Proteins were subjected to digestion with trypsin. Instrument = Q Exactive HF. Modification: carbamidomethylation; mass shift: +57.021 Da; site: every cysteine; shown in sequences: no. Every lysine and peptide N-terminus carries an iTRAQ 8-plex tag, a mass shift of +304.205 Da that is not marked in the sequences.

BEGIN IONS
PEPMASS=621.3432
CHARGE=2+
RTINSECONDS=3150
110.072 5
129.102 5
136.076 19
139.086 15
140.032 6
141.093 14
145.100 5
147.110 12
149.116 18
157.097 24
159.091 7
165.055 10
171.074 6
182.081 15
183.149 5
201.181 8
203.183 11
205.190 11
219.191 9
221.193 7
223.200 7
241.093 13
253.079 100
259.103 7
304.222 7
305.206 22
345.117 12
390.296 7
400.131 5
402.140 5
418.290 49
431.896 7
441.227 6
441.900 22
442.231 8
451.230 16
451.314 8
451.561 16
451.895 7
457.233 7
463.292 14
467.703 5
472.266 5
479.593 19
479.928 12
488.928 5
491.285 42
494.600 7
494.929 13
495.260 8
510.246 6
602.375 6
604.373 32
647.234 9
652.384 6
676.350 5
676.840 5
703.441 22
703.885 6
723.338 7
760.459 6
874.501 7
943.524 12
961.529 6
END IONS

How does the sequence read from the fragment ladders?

The 2+ precursor ion, m/z 621.3432, has neutral mass 1240.672 Da.

b series, read from the N-terminus, beginning at a proton (1.007):
b1 491.285: +490.278 = W with the terminal +304.21
b2 604.373: +113.088 = L/I
b3 703.441: +99.068 = V
b4 760.459: +57.018 = G
b5 874.501: +114.042 = N
b6 961.529: +87.028 = S
Remainder from the last b ion to MH+ minus water: 262.14 = a gap that could be V + Y

Sequence with mass gaps: WLVGNS[262.14 Da]. L stands for leucine or isoleucine, which have the same mass.

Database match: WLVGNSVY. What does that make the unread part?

The gap of 262.14 is VY, calculated 262.132.
Total: 1240.676 Da calculated, 1240.672 Da from the precursor.

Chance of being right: 99%
Explained peaks:
imm. Y	136.08
imm. W	159.09
y1	182.08
internal GNS-H2O	241.09
internal GNS	259.10
a1	463.29
b1	491.29
b2	604.37
b3	703.44
b4	760.46
b5	874.50
b6-H2O	943.52
b6	961.53